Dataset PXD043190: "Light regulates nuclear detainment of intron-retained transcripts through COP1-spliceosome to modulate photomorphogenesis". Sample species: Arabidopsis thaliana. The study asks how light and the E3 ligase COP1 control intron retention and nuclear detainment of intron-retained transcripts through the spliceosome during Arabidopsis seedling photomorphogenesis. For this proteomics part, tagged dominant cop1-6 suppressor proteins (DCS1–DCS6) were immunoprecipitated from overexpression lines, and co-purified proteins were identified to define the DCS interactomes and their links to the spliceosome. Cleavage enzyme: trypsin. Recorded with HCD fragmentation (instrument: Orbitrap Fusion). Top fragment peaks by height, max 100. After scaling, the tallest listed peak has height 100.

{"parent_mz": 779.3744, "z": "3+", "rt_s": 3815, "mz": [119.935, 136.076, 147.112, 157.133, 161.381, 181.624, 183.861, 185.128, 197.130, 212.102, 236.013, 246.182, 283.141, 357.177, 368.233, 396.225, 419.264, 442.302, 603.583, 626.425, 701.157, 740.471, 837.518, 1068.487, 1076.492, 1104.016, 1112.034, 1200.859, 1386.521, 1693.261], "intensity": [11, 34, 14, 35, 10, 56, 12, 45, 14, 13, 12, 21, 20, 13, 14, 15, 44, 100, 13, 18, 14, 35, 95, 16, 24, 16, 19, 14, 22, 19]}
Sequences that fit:
  IAGDTGDHPDENYNPNALPVVK (90%)
Modified residues: none
Elemental formula: C101H154N28O36
Error: -2.9 ppm
Share of listed intensity explained: 71%
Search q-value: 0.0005
Peak annotations:
mz,ion
147.11,y1
246.18,y2
442.30,y4
626.43,y6
740.47,y7
837.52,y8
419.26,y8 2+
1076.49,y20 2+
1112.03,y21 2+
185.13,b2
357.18,b4
157.13,a2
197.13,int(PV)
212.10,int(NP)
283.14,int(PNA)
396.23,int(PNAL)
136.08,imm. Y